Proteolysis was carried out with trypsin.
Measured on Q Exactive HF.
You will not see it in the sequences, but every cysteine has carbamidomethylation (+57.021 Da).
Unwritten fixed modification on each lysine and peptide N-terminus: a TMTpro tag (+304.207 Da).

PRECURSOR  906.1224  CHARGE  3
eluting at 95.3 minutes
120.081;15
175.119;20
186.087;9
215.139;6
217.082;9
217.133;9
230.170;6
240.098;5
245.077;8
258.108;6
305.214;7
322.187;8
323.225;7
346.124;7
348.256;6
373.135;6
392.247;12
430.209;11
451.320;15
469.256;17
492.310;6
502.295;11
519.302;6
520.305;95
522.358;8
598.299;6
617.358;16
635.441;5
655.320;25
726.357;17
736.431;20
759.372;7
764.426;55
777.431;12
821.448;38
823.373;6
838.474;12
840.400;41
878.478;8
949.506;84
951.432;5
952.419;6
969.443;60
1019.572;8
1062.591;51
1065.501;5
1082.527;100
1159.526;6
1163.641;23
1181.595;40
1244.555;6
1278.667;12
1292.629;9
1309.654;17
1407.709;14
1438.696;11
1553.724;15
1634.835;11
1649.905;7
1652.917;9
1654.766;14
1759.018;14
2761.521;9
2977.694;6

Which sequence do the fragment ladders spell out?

The neutral mass calculated from the precursor m/z 906.1224 and charge 3+ is 2715.345 Da.

The y ions, taken from the C-terminus, build up from water plus a proton (19.018):
y1 175.119: +156.101 = R
y2 322.187: +147.068 = F
y3 469.256: +147.069 = F
y4 598.299: +129.043 = E
y5 655.320: +57.021 = G
y6 726.357: +71.037 = A
y7 840.400: +114.043 = N
y8 969.443: +129.043 = E
y9 1082.527: +113.084 = L/I
y10 1181.595: +99.068 = V
y11 1309.654: +128.059 = Q
y12 1438.696: +129.042 = E
y13 1553.724: +115.028 = D
y14 1654.766: +101.042 = T
Last y -> MH+ (whole peptide): 1061.59 = residues left unassigned

b series, N-terminal residue first, counted from a proton (1.007):
b1 392.247: +391.240 = S with the terminal +304.21
b2 520.305: +128.058 = Q
b3 617.358: +97.053 = P
b4 764.426: +147.068 = F
b5 821.448: +57.022 = G
b6 949.506: +128.058 = Q
b7 1062.591: +113.085 = L/I
b8 1163.641: +101.050 = T
b9 1278.667: +115.026 = D
b10 1407.709: +129.042 = E
b12 1634.835: +227.126 = a gap that could be A + R, or L/I + N, or Q + V

The matched peptide reads SQPFGQLTDEQVIENAGEFFR and has a calculated mass of 2715.346 Da. The mass differences alone cannot distinguish L from I.

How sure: 99%
Assigned peaks:
y9	1082.527
b2	520.305
b6	949.506
y8	969.443
b4	764.426
b7	1062.591
y7	840.400
y10	1181.595
b5	821.448
y5	655.320
b8	1163.641
y1	175.119
a4	736.431
y11	1309.654
y3	469.256
y6	726.357
b3	617.358
y13	1553.724
F immonium	120.081
y14	1654.766
b10	1407.709
b1	392.247
b9	1278.667
y12	1438.696
b2-H2O	502.295
int QPFG	430.209
b12	1634.835
int TD	217.082
int GQ	186.087
y11-NH3	1292.629
int DE	245.077
y2	322.187
int TDE	346.124
whole tag	305.214
a2	492.310
y8-NH3	952.419
int DEQ	373.135
y4	598.299
int EQ	258.108
int LT	215.139
y7-NH3	823.373
y8-H2O	951.432
y9-NH3	1065.501
int EQ-H2O	240.098